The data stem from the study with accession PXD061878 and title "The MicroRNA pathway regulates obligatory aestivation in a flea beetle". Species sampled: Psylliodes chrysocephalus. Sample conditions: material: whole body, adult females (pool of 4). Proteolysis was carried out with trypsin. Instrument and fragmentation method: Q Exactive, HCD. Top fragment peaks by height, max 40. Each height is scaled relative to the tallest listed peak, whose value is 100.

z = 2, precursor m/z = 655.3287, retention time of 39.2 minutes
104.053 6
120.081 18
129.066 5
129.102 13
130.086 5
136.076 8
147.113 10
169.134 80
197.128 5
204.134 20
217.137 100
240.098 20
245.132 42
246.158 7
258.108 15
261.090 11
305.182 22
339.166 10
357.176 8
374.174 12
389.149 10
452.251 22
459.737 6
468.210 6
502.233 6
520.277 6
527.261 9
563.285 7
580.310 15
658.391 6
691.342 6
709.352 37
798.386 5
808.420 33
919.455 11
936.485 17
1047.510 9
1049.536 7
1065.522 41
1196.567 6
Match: LMEQVEQFTGK (confident)
Monoisotopic mass: 1308.6384 Da
Intensity explained: 78%
Bonds covered: 10 of 10
From protein: BAG domain-containing protein (PSYICH_LOCUS7888, A0A9P0GF97)
Protein positions: 360-370
Taxon: Psylliodes chrysocephalus
Fragment annotation:
- 104.05: imm(M)
- 120.08: imm(F)
- 129.10: y1-H2O
- 130.09: y1-NH3
- 147.11: y1
- 204.13: y2
- 217.14: a2
- 240.10: int. EQ-H2O
- 245.13: b2
- 258.11: int. EQ
- 261.09: int. ME
- 305.18: y3
- 339.17: int. EQV-H2O
- 357.18: int. EQV
- 374.17: b3
- 389.15: int. MEQ
- 452.25: y4
- 459.74: y8-H2O^2+
- 502.23: b4
- 563.29: y5-NH3
- 580.31: y5
- 691.34: y6-H2O
- 709.35: y6
- 808.42: y7
- 919.46: y8-NH3
- 936.49: y8
- 1047.51: y9-H2O
- 1065.52: y9
- 1196.57: y10